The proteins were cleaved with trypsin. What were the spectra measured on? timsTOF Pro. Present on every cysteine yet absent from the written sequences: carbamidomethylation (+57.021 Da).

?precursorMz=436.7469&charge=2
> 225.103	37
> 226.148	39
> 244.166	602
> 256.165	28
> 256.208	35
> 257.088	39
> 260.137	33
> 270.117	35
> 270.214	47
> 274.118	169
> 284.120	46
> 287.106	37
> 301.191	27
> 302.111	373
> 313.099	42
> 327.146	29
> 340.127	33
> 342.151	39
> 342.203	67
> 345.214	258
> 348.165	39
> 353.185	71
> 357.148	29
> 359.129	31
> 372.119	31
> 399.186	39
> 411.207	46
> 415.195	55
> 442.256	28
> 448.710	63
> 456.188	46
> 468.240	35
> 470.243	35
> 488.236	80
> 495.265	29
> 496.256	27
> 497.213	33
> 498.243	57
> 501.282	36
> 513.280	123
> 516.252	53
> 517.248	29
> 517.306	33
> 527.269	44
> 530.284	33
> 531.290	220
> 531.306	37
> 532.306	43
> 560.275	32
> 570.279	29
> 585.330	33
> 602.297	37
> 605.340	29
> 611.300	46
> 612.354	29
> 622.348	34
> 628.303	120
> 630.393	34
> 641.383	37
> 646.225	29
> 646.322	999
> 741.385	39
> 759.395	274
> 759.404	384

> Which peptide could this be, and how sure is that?
LLDWTPK
Match confidence: 0.99
Also possible: -

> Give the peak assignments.
244.166 y2
345.214 y3
531.290 y4
646.322 y5
759.404 y6
342.203 b3
513.280 y4-H2O
415.195 internal LDW

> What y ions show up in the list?
y2, y3, y4, y5 and y6.